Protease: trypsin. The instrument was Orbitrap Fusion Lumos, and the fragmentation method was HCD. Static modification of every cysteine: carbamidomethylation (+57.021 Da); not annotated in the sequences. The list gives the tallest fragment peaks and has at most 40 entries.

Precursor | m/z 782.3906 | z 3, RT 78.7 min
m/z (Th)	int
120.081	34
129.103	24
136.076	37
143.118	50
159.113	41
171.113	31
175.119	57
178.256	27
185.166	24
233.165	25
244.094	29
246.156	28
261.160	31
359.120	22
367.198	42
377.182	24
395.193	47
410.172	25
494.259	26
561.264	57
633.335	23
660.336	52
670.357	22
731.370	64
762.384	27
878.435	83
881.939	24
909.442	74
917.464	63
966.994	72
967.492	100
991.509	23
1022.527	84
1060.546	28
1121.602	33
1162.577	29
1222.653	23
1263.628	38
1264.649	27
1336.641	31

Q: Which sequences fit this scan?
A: EPSVVALDRDSGQIFAVGEEAR (prob. 90%)

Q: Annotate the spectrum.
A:
* 120.081 = imm(F)
* 175.119 = y1
* 233.165 = internal-IF-CO
* 246.156 = y2
* 261.160 = internal-IF
* 395.193 = b4-H2O
* 494.259 = b5-H2O
* 561.264 = y5
* 660.336 = y6
* 731.370 = y7
* 878.435 = y8
* 881.939 = y16^2+
* 917.464 = y17^2+
* 966.994 = y18^2+
* 967.492 = y18^2+ isotope
* 991.509 = y9
* 1263.628 = y12
* 1336.641 = b13-H2O
Likely also present: GITATVIFESSAVNR (2+, m/z 782.92): b2 171.113, y6 633.335, y8 909.442, y9 1022.527, y10 1121.602